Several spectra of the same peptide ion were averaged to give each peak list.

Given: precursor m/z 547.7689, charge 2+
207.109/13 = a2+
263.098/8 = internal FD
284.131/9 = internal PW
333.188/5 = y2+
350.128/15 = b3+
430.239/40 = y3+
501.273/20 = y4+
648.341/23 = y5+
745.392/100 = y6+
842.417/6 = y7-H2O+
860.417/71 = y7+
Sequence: SFDPFAPWK
Probability: 99%
Mods: none | Formula: C55H71N11O13 | Calculated monoisotopic mass: 1093.5233 Da | Bond coverage: 6 of 8

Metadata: The sample under study is from Zea mays. Fragmentation used: CID.